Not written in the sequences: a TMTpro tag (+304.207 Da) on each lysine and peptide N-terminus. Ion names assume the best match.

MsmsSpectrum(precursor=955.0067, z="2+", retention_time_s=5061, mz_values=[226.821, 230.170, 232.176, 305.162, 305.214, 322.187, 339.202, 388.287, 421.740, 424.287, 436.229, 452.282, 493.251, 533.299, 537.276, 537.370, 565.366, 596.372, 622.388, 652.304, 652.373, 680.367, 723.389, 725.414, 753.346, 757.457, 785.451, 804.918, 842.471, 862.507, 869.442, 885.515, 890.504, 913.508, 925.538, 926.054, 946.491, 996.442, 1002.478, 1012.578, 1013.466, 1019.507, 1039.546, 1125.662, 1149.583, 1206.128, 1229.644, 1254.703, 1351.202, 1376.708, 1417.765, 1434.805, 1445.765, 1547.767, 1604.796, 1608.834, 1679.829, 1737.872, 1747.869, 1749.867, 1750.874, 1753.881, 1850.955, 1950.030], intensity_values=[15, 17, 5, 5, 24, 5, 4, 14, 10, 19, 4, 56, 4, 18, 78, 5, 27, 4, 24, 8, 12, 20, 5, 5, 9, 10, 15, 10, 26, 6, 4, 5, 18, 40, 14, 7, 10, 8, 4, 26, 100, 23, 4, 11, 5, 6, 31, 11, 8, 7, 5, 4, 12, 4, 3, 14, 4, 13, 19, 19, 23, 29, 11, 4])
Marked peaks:
m/z 1019.507: y8
m/z 1229.644: y10 +PL
m/z 1376.708: y11 +F
m/z 1547.767: y13 +GN
m/z 533.299: b3 +GGN
m/z 680.367: b4 +F
m/z 890.504: b6 +PL
m/z 1002.478: y8-17
m/z 652.373: a4
m/z 862.507: a6
m/z 946.491: parent-17^2+
m/z 305.214: intact tag
Proposed peptide: GGNFPLPLQFNNMR (0.90)
Elemental formula: C80[13C]7H134N22[15N]2O22S | Calculated monoisotopic mass: 1908.0001 Da | Explained intensity: 18% | Bond coverage: 4 of 13 | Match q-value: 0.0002 | From protein: Nucleotide-binding protein Bd0338 (Bd0338, Q6MQW5) | Protein positions: 147-160 | Protein's organism: Bdellovibrio bacteriovorus | Neutral mass: 1907.999 Da
Probably co-isolated: FIGYGAVLEYKPYTDTNFR [z=3] - y2 322.187, y3 436.229, y4 537.276, b2 565.366, b3 622.388, y5 652.304, y6 753.346, b4 785.451, b5 842.471, b6 913.508, b7 1012.578, y8 1013.466, b8 1125.662, b9 1254.703, b10 1417.765, y9 1445.765, y10 1608.834, y11 1737.872, y12 1850.955, y13 1950.030

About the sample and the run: Taxon: Bdellovibrio bacteriovorus HD100. Recorded for this sample: strain: HD100 and K-12 MG1655; material: cell pellet; genotype: wild type; medium: Ca/HEPES buffer. Enzyme used for proteolysis: trypsin. What were the spectra measured on? Orbitrap Fusion Lumos.